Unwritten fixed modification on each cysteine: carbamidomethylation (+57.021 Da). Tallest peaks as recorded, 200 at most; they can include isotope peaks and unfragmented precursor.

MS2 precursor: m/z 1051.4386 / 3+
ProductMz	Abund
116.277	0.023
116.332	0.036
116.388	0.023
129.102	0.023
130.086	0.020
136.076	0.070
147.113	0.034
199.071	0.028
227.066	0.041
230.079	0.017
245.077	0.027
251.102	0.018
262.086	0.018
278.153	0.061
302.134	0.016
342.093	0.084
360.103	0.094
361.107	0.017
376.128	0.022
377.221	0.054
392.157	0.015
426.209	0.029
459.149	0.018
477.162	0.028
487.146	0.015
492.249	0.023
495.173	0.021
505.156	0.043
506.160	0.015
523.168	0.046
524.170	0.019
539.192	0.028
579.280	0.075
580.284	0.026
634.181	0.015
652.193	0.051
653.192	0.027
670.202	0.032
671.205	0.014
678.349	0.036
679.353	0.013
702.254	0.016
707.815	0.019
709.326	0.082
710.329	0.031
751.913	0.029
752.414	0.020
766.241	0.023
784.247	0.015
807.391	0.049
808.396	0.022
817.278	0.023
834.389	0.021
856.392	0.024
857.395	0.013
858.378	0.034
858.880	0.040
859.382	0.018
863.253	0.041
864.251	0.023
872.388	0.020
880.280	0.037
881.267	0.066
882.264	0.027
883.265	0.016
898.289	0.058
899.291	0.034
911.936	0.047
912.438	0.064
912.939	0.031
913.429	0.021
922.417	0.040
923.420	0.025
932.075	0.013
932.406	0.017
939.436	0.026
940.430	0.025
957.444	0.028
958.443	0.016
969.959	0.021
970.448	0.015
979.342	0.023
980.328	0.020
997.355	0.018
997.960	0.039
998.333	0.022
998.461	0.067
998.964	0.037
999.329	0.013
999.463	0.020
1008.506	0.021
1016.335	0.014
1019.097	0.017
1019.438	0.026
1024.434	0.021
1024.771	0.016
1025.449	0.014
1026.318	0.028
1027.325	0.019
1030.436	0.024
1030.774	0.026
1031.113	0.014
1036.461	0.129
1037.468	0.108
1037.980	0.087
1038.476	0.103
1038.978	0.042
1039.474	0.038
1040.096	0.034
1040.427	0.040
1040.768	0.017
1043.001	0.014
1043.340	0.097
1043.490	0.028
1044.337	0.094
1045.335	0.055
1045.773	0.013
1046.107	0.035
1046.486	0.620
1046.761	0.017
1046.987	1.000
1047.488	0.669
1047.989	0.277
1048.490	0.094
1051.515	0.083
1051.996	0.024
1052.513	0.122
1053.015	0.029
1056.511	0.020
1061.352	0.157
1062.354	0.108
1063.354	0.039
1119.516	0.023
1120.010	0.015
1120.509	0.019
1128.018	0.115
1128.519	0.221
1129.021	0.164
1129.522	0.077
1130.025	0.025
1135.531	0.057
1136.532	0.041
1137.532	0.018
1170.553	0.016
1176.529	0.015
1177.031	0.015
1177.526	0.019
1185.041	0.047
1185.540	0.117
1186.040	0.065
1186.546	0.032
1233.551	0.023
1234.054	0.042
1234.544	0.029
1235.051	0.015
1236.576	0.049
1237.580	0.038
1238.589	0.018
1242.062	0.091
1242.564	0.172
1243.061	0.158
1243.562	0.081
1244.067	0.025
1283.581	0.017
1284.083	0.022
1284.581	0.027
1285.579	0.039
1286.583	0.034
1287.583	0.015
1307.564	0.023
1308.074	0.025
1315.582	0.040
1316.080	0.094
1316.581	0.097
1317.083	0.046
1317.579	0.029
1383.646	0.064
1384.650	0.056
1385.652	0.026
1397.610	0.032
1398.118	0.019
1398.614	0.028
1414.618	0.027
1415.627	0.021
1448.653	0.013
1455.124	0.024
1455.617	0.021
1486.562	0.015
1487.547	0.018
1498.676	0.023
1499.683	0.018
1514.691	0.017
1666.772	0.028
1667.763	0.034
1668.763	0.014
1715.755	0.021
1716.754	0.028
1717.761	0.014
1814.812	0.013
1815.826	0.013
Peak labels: 147.113 is y1, 278.153 is y2, 377.221 is y3, 492.249 is y4, 579.280 is y5, 678.349 is y6, 807.391 is y7, 922.417 is y8, 1036.461 is y9, 1135.531 is y10, 1236.576 is y11, 1383.646 is y12, 1498.676 is y13, 1666.772 is y15, 911.936 is y16++, 997.960 is y18++, 1046.486 is y19++, 1128.018 is y20++, 1185.041 is y21++, 1242.062 is y22++, 1315.582 is y23++, 245.077 is b2, 360.103 is b3, 523.168 is b4, 670.202 is b5, 784.247 is b6, 898.289 is b7, 1061.352 is b8, 1486.562 is b12, 129.102 is y1-H2O, 130.086 is y1-NH3, 1176.529 is y21-NH3++, 1233.551 is y22-NH3++, 1283.581 is y23-CH4SO++, 227.066 is b2-H2O, 342.093 is b3-H2O, 505.156 is b4-H2O, 652.193 is b5-H2O, 766.241 is b6-H2O, 880.280 is b7-H2O, 881.267 is b7-NH3, 997.355 is b8-CH4SO, 1043.340 is b8-H2O, 495.173 is a4, 1045.773 is p-NH3+++, 230.079 is internal ND, 262.086 is internal M[Oxidation]N, 302.134 is internal VSD, 376.128 is internal M[Oxidation]NN, 392.157 is internal NNY, 426.209 is internal PGDR, 539.192 is internal YM[Oxidation]NN, 136.076 is imm. Y, 361.107 is b3 isotope, 506.160 is b4-H2O isotope, 524.170 is b4 isotope, 580.284 is y5 isotope, 653.192 is b5-H2O isotope, 671.205 is b5 isotope, 679.353 is y6 isotope, 808.396 is y7 isotope, 882.264 is b7-NH3 isotope, 883.265 is b7-NH3 2nd isotope, 899.291 is b7 isotope, 912.438 is y16++ isotope, 912.939 is y16++ 2nd isotope, 923.420 is y8 isotope, 998.461 is y18++ isotope, 998.964 is y18++ 2nd isotope, 999.463 is y18++ 3rd isotope, 1037.468 is y9 isotope, 1038.476 is y9 2nd isotope, 1039.474 is y9 3rd isotope, 1044.337 is b8-H2O isotope, 1045.335 is b8-H2O 2nd isotope, 1046.107 is p-NH3+++ isotope, 1046.987 is y19++ isotope, 1047.488 is y19++ 2nd isotope, 1047.989 is y19++ 3rd isotope, 1062.354 is b8 isotope, 1063.354 is b8 2nd isotope, 1128.519 is y20++ isotope, 1129.021 is y20++ 2nd isotope, 1129.522 is y20++ 3rd isotope, 1136.532 is y10 isotope, 1137.532 is y10 2nd isotope, 1177.031 is y21-NH3++ isotope, 1177.526 is y21-NH3++ 2nd isotope, 1185.540 is y21++ isotope, 1186.040 is y21++ 2nd isotope, 1186.546 is y21++ 3rd isotope, 1234.054 is y22-NH3++ isotope, 1237.580 is y11 isotope, 1238.589 is y11 2nd isotope, 1242.564 is y22++ isotope, 1243.061 is y22++ 2nd isotope, 1243.562 is y22++ 3rd isotope, 1284.083 is y23-CH4SO++ isotope, 1284.581 is y23-CH4SO++ 2nd isotope, 1316.080 is y23++ isotope, 1316.581 is y23++ 2nd isotope, 1317.083 is y23++ 3rd isotope, 1384.650 is y12 isotope, 1385.652 is y12 2nd isotope, 1499.683 is y13 isotope, 1667.763 is y15 isotope, 1668.763 is y15 2nd isotope
First choice: [Acetyl]-SDDYM[Oxidation]NNYPGDRPADFTVNDEVSDVMK (0.90)
Modified residues: acetylation on the N-terminus and oxidation on M5 | Chemical formula: C132H194N34O52S2 | Theoretical neutral mass: 3151.3023 Da | Share of listed intensity explained: 76% | Bonds covered: 23 of 26 | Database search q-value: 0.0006 | From protein: Condensin complex subunit dpy-26 (dpy-26, G5EGE9) | Location: 583-609 | Stretches of unproven order: S1-D2, G10-D11, P13-A14

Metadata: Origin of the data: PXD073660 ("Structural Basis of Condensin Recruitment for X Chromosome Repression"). Sampled organism(s): Caenorhabditis elegans. Experimental condition: treatment: BS3 cross-linking; dose: 0.5 mM BS3; extract: in-gel trypsin digest of cross-linked bands. The peptides come from proteins digested with trypsin. Spectra from Orbitrap Ascend.